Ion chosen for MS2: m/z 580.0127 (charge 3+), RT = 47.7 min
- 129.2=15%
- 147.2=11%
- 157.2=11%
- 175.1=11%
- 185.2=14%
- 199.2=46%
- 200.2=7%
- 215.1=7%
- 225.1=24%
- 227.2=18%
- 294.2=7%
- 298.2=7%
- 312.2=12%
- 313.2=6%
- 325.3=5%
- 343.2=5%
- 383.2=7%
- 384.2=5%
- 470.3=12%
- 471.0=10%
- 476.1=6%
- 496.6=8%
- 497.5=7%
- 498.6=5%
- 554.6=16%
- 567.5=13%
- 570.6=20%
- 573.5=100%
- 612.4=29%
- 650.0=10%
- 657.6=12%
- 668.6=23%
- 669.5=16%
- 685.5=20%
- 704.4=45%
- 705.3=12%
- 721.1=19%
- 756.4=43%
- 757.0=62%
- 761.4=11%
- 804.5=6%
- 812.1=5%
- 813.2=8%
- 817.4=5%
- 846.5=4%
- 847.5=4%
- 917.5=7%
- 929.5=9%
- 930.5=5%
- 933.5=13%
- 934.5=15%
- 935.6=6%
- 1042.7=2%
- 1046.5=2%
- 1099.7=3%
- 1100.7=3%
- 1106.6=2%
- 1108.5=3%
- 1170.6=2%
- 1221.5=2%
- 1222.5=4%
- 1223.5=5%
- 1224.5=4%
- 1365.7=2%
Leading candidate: LIAAAQAGLPVRTESIK, 0.99
PTMs: none
Molecular formula: C77H136N22O23
Theoretical neutral mass: 1737.0149 Da
Error: +0.8 ppm
Explained intensity: 28%
Cleavages seen: 10 of 16
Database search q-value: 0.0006
Protein: RalBP1-associated Eps domain-containing protein 2 (Reps2, Q80XA6)
Stretches of unproven order: P10-I16
Annotation: 129.2 y1-H2O, 147.2 y1, 185.2 b4^2, 199.2 a2, 227.2 b2, 298.2 b3, 650.0 y12^2, 685.5 y13^2, 721.1 y14^2, 756.4 y15^2, 813.2 y16^2, 929.5 y8, 930.5 y8 isotope, 1042.7 y9, 1099.7 y10, 1170.6 y11

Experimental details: Taxon: Mus musculus. Digestion enzyme: trypsin. Instrument: Orbitrap Fusion; fragmentation: HCD. Fragment tolerance: 0.5 m/z.